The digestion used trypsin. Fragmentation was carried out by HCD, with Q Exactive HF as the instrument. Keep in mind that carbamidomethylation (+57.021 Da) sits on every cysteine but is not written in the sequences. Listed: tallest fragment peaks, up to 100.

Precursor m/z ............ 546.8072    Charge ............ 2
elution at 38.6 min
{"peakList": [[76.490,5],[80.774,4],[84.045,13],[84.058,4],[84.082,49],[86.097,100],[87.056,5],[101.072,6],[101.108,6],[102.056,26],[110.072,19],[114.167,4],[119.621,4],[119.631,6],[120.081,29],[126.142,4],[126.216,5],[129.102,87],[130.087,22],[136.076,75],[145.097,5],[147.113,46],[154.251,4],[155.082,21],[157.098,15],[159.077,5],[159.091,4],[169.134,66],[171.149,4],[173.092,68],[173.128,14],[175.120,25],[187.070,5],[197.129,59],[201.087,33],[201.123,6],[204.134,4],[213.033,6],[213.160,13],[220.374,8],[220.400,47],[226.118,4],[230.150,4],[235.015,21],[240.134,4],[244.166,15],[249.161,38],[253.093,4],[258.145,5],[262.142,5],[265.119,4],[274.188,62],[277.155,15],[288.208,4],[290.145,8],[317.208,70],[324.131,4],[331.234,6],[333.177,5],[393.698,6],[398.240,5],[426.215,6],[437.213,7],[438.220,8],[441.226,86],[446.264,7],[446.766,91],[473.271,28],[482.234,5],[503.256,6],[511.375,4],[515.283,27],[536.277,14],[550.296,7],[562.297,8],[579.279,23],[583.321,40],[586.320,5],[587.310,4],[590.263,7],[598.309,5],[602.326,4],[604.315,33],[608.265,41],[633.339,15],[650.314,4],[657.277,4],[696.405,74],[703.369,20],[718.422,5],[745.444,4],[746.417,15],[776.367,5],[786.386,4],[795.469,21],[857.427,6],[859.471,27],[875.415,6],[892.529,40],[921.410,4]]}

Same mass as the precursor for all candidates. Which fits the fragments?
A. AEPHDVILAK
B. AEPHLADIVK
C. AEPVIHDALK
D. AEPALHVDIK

C, that is, AEPVIHDALK. The counts of b and y ions that match are 7 for A, 6 for B, 10 for C and 6 for D.

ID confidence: firm
Peak identities: 86.097 = imm. L/I, 446.766 = y8 2+, 129.102 = y1-H2O, 696.405 = y6, 173.092 = a2, 84.082 = imm. K-NH3, 147.113 = y1, 892.529 = y8, 583.321 = y5, 201.087 = b2, 102.056 = imm. E, 130.087 = y1-NH3, 795.469 = y7, 110.072 = imm. H, 633.339 = PVIHDA internal, 84.045 = imm. E-H2O, 562.297 = PVIHD internal, 446.264 = y4, 437.213 = IHDA internal, 331.234 = y3, 101.108 = imm. K, 398.240 = y7 2+, 324.131 = HDA internal